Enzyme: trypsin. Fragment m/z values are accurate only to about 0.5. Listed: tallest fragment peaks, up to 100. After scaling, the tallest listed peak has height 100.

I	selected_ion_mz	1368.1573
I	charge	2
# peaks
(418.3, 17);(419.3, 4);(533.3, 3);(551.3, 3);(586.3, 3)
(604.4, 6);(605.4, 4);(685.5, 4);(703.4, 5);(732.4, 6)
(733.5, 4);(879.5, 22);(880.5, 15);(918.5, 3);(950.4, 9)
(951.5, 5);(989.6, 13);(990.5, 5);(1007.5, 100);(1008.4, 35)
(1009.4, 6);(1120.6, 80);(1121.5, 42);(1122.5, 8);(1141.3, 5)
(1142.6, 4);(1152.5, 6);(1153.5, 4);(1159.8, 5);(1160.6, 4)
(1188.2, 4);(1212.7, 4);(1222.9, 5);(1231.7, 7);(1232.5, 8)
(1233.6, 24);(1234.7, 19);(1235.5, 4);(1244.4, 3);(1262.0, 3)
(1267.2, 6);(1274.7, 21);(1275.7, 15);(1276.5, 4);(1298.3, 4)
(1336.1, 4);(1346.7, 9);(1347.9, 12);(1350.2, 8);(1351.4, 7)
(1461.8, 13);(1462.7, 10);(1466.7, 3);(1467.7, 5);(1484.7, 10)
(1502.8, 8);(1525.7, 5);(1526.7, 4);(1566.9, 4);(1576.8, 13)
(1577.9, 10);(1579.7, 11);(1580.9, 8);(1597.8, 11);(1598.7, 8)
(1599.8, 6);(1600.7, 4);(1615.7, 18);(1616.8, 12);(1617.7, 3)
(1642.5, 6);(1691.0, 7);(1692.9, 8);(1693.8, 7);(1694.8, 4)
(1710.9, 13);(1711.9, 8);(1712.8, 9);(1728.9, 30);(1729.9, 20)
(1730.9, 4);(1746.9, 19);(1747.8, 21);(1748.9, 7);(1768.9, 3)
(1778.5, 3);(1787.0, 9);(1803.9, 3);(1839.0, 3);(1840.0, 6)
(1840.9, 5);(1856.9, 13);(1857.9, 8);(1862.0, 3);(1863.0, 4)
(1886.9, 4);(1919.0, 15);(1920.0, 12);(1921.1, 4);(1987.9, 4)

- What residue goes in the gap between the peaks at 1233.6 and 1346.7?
  A residue mass of 113.1, that of leucine or isoleucine (L/I), matches the observed gap of 113.1.

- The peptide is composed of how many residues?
  28 residues long.

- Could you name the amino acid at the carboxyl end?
  K (lysine).

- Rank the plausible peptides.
    SVSSAGDVNGDGLDDLIIGAFQADPSSK (almost certain)

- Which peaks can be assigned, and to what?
  418.3 y4, 419.3 y4 M+1, 533.3 y5, 703.4 b8, 732.4 y7, 879.5 y8, 880.5 y8 M+1, 950.4 y9, 951.5 y9 M+1, 989.6 b11 or y10-H2O, 1007.5 y10, 1008.4 y10 M+1, 1120.6 y11, 1121.5 y11 M+1, 1142.6 b13-NH3, 1188.2 y24 2+, 1231.7 y25 2+, 1233.6 y12, 1234.7 y12 M+1, 1274.7 b14, 1275.7 b14 M+1, 1346.7 y13, 1461.8 y14, 1462.7 y14 M+1, 1484.7 b16-H2O, 1502.8 b16, 1576.8 y15, 1577.9 y15 M+1, 1597.8 b17-H2O, 1615.7 b17, 1616.8 b17 M+1, 1710.9 b18-H2O, 1728.9 b18, 1746.9 y17, 1747.8 y17 M+1, 1768.9 b19-NH3, 1839.0 b20-H2O, 1840.0 b20-NH3, 1840.9 b20-NH3 M+1, 1856.9 b20, 1857.9 b20 M+1, 1862.0 y18, 1863.0 y18 M+1, 1919.0 y19, 1920.0 y19 M+1